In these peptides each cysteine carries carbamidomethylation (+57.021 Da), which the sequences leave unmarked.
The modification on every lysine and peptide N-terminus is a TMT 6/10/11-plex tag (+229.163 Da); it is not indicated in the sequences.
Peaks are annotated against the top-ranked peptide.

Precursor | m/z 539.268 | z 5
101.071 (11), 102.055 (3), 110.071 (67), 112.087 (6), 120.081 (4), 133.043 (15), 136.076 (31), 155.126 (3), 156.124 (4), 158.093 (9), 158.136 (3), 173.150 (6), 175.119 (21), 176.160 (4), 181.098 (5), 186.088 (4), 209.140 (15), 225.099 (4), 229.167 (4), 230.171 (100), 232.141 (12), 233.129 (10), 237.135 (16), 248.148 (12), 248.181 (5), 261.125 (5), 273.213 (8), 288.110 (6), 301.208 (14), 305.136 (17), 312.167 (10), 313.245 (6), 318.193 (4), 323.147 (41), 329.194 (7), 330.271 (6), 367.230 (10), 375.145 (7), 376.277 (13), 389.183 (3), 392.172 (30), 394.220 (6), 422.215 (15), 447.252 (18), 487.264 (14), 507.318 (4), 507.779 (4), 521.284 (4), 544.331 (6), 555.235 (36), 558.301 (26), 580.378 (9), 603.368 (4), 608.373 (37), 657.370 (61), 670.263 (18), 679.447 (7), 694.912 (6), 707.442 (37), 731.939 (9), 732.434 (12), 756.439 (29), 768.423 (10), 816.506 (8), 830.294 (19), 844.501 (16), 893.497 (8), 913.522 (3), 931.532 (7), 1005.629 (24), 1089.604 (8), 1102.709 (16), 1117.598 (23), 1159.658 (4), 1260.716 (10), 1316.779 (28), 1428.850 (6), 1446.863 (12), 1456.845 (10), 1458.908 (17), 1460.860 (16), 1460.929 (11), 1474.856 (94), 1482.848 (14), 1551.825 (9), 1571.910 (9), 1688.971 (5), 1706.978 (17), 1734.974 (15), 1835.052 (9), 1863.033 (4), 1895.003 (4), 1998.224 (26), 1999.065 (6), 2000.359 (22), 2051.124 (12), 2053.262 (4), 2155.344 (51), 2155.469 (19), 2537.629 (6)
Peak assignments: 175.119 is y1 +R, 232.141 is y2 +G, 392.172 is y3 +C, 555.235 is y4 +Y, 670.263 is y5 +D, 830.294 is y6 +C, 367.230 is b1 +H, 248.148 is b2 2+ +Q, 608.373 is b3 +L, 707.442 is b4 +V, 844.501 is b5 +H, 931.532 is b6 +S, 1117.598 is b8 +GE, 1474.856 is b9 +K, 1571.910 is b10 +P, 1734.974 is b11 +Y, 1863.033 is b12 +Q, 158.093 is y1-NH3, 375.145 is y3-NH3, 913.522 is b6-H2O, 1456.845 is b9-H2O, 580.378 is a3, 679.447 is a4, 816.506 is a5, 1089.604 is a8, 1446.863 is a9, 1706.978 is a11, 389.183 is internal-PYQ, 544.331 is internal-GEK, 101.071 is imm. Q, 102.055 is imm. E, 110.071 is imm. H, 112.087 is imm. R-NH3, 133.043 is imm. C(cam), 136.076 is imm. Y, 230.171 is whole tag
Proposed peptide: HQLVHSGEKPYQCDYCGR
Probability correct: 99%
Other contenders: none in contention
Calculated monoisotopic mass: 2691.3052 Da
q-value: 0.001
From protein: Zinc finger and BTB domain-containing protein 17 (ZBTB17, Q13105)
Position in protein: 408-425
Neutral mass: 2691.304 Da
Residues whose order the peaks leave open: G7-E8

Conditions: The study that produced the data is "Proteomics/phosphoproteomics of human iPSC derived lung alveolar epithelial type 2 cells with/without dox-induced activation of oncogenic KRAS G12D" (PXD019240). Source species: Homo sapiens. The sample: strain: iPSC line with NKX2-1 GFP and SFTPC tdTomato reporters; material: iPSC-derived alveolar epithelial type 2 cells; genotype: doxycycline-inducible KRAS G12D in AAVS1; extract: whole proteome; tmt mix: doxycycline vs vehicle. The digestion used trypsin. Tandem mass spectra were obtained on Q Exactive HF-X. Fragment peaks have been charge-reduced to 1+ wherever their charge could be determined.